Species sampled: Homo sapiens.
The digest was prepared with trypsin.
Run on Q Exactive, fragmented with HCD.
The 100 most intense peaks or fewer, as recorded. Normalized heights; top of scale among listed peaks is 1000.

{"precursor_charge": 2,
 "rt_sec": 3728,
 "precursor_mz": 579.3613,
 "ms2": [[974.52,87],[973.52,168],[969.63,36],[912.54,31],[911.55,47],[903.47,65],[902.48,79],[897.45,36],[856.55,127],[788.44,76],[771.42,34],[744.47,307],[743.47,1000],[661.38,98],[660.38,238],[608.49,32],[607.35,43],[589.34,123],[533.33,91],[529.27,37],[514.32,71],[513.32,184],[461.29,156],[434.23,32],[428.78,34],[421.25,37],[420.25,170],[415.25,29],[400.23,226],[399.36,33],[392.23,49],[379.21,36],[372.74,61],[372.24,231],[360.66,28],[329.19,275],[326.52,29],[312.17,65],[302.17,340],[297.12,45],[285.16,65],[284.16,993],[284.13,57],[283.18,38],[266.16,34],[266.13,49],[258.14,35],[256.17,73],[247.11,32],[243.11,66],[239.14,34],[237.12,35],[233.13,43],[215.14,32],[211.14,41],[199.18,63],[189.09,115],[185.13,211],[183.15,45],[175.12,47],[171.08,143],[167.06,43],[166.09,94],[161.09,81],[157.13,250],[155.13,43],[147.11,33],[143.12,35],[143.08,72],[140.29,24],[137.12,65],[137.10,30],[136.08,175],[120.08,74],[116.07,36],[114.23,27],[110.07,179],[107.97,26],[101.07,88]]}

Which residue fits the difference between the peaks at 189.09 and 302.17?
A difference of 113.08 is observed; it matches leucine or isoleucine (L/I), residue mass 113.08.

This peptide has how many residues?
Its length is 10 residues.

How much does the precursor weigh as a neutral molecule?
The neutral mass is 1156.708 Da, from (m/z − 1.00728) × 2.

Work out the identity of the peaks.
155.13 is y1 +K(+8.01), 283.18 is y2 +Q, 420.25 is y3 +H, 533.33 is y4 +L, 743.47 is y6 +PI, 372.24 is y6^2, 856.55 is y7 +I, 428.78 is y7^2, 969.63 is y8 +L, 189.09 is b2 +ST, 302.17 is b3 +L, 137.12 is y1-18, 266.16 is y2-17, 171.08 is b2-18, 284.16 is b3-18, 161.09 is a2, 183.15 is internal IP-28, 211.14 is internal IP, 215.14 is internal TL, 266.13 is internal HQ, 379.21 is internal LHQ, 461.29 is internal PILH, 589.34 is internal PILHQ, 101.07 is imm(Q), 110.07 is imm(H), 285.16 is b3-18 iso1, 372.74 is y6^2 iso1, 421.25 is y3 iso1, 744.47 is y6 iso1

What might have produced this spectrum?
STLIPILHQK(+8.01), 0.99

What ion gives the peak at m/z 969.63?
The peak at m/z 969.63 comes from y8, that is, the last 8 residues (LIPILHQK), charge 1+.

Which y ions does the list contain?
y1, y2, y3, y4, y6, y7 and y8.